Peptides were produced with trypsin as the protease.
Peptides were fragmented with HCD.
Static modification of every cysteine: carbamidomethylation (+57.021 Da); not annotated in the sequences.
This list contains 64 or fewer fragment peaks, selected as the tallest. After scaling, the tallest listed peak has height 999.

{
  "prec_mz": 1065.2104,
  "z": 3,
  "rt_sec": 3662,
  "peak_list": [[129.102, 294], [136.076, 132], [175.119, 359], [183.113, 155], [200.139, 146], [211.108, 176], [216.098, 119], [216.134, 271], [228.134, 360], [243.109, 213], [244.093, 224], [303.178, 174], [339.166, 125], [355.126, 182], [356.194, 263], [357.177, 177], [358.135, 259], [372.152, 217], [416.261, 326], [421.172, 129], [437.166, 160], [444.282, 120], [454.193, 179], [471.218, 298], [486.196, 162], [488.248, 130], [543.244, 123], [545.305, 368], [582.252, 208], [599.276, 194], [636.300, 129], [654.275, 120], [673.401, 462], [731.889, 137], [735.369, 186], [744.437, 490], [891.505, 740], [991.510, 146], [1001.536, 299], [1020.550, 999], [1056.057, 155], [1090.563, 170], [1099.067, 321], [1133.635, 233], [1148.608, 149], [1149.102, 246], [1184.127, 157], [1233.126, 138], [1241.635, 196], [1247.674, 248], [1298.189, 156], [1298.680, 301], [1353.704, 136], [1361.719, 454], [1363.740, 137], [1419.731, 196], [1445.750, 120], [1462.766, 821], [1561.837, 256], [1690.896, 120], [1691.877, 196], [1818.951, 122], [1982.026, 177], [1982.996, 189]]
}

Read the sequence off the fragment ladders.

The precursor m/z of 1065.2104 at charge 3+ translates to a neutral mass of 3192.609 Da.

With water plus a proton (19.018) as the starting point, the y ladder from the C-terminus reads:
y1 175.119: +156.101 = R
y2 303.178: +128.059 = Q
y3 416.261: +113.083 = L/I
y4 545.305: +129.044 = E
y5 673.401: +128.096 = K
y6 744.437: +71.036 = A
y7 891.505: +147.068 = F
y8 1020.550: +129.045 = E
y9 1133.635: +113.085 = L/I
y10 1247.674: +114.039 = N
y11 1361.719: +114.045 = N
y12 1462.766: +101.047 = T
y13 1561.837: +99.071 = V
y14 1690.896: +129.059 = E
y15 1818.951: +128.055 = Q
Last y -> MH+ (whole peptide): 1374.67 = residues not identified by this step

Stepping through the b ions from the N-terminus, beginning from a proton (1.007):
b2 228.134: +227.127 = perhaps A + R, or L/I + N, or Q + V (order unknown)
b3 356.194: +128.060 = Q
b4 471.218: +115.024 = D
b5 599.276: +128.058 = Q

b 599.276 plus y 1818.951 differs from the neutral mass plus two protons by 776.40 = residues not identified by this step

These singly charged ions give only part of the sequence: [gap 227.127]QDQ[gap 776.40]QEVTNNLEFAKELQR. I and L are not distinguished.

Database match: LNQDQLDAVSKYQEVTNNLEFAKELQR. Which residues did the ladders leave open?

227.127: LN, 227.127 by calculation
776.40: LDAVSKY, 776.407 by calculation
Its calculated mass is 3192.605 Da, and the precursor gives 3192.609.

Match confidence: 99%
Peak labels: immonium Y 136.076, y1 175.119, a2 200.139, b2-NH3 211.108, TN internal 216.098, SK internal 216.134, b2 228.134, NQ internal 243.109, QD internal 244.093, y2 303.178, b3-NH3 339.166, b3 356.194, DQL internal 357.177, NQD internal 358.135, QDQ internal 372.152, y3 416.261, YQE internal 421.172, b4-NH3 454.193, b4 471.218, NQDQ internal 486.196, y4 545.305, b5-NH3 582.252, b5 599.276, y5 673.401, y12++ 731.889, y6 744.437, y7 891.505, y16++ 991.510, y8 1020.550, y18-NH3++ 1090.563, y18++ 1099.067, y9 1133.635, y19++ 1148.608, y19++ iso1 1149.102, y20++ 1184.127, y21-NH3++ 1233.126, y21++ 1241.635, y10 1247.674, y22++ 1298.189, y22++ iso1 1298.680, y23-NH3++ 1353.704, y11 1361.719, y24++ 1419.731, y12-NH3 1445.750, y12 1462.766, y13 1561.837, y14 1690.896, y15 1818.951